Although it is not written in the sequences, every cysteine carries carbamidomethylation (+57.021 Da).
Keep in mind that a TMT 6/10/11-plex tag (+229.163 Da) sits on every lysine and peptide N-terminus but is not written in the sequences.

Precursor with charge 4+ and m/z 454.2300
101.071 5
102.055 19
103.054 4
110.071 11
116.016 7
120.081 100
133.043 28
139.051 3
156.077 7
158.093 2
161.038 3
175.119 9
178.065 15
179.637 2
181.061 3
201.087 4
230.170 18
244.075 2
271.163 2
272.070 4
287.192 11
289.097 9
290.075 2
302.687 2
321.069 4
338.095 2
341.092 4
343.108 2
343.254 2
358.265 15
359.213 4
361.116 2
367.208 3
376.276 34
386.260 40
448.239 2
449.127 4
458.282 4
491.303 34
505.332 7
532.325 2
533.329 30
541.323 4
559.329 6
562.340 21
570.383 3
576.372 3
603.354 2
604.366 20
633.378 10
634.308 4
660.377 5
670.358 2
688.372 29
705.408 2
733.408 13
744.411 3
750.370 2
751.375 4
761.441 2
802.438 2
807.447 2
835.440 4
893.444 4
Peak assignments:
376.276: y(1)+
491.303: y(2)+
562.340: y(3)+
633.378: y(4)+
761.441: y(5)+
287.192: b(1)+
386.260: b(2)+
533.329: b(3)+
604.366: b(4)+
733.408: b(5)+
893.444: b(6)+
744.411: y(5)-NH3+
358.265: a(2)+
505.332: a(3)+
576.372: a(4)+
201.087: int(AE)
289.097: int(CQ)
321.069: int(CC)
343.108: int(AEC-H2O)
361.116: int(AEC)
449.127: int(CCQ)
101.071: immonium Q
102.055: immonium E
120.081: immonium F
133.043: immonium C(cam)
230.170: cleaved tag
Peptide call: GVFAECCQAADK, probability 0.99
PTMs: only the fixed ones
Formula: C71[13C]8H126N18[15N]2O24S2
Calculated monoisotopic mass: 1812.8904 Da
Precursor error: +0.3 ppm
Protein match: Albumin (ALB, P49822)
Species: Canis lupus
Measured neutral mass: 1812.891 Da
Residues the ladder does not order: none

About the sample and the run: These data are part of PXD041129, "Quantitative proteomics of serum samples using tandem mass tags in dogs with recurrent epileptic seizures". Taxonomy: Canis lupus. The sample: material: serum. Digest: trypsin. Mass spectrometer: Q Exactive.